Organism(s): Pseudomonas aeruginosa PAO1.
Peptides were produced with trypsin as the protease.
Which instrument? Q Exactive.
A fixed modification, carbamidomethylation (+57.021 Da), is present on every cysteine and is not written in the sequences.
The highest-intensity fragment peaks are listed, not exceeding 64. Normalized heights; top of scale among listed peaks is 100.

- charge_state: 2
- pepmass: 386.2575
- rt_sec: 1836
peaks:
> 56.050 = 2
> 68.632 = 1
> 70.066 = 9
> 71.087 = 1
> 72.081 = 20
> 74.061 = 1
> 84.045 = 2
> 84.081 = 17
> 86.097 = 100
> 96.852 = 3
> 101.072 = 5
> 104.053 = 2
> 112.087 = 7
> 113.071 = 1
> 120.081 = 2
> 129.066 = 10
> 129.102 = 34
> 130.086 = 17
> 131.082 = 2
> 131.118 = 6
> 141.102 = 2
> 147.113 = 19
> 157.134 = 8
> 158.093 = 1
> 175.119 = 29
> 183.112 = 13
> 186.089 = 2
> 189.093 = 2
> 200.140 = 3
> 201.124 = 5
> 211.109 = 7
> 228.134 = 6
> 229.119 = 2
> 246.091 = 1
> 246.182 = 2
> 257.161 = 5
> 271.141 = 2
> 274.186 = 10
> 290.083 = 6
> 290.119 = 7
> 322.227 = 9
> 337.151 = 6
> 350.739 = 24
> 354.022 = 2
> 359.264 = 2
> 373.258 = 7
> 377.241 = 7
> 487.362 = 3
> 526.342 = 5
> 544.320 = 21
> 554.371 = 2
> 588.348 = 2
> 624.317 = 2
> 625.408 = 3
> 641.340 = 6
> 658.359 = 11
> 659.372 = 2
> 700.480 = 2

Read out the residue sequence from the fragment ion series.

Precursor m/z = 386.2575, charge = 2+, neutral mass = 770.500 Da.

y ions: C-terminus first, starting mass water plus a proton (19.018):
y1 147.113: +128.095 = K
y2 246.182: +99.069 = V
y3 359.264: +113.082 = L/I
y4 487.362: +128.098 = K
y? 700.480: +213.118 = a gap consistent with G + R, or N + V
From the last y ion to the intact peptide (MH+): 71.03 = A

b ions, from the N-terminus, starting at a proton (1.007):
b? 129.066: +128.059 = a gap consistent with Q, or A + G
b? 186.089: +57.023 = G
b? 526.342: +340.253 = unidentified residues
b? 625.408: +99.066 = V
Taking water and the last b ion from MH+ leaves 128.09 = K

Between the cleavages of b 129.066 and y 700.480, by the precursor mass: 57.03 = G
Between the cleavages of b 186.089 and y 487.362, by the precursor mass: 99.06 = V

For the matched peptide, AGGVKLVK, the calculated mass is 770.501 Da. The mass differences alone cannot distinguish L from I.

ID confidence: almost certain
What each peak is: V immonium 72.081, K-NH3 immonium 84.081, L/I immonium 86.097, a2 101.072, b2 129.066, y1-H2O 129.102, y1-NH3 130.086, y1 147.113, a3 158.093, b3 186.089, y2 246.182, y6++ 322.227, y7++ 350.739, y3 359.264, y4 487.362, b6 526.342, b7 625.408, y7 700.480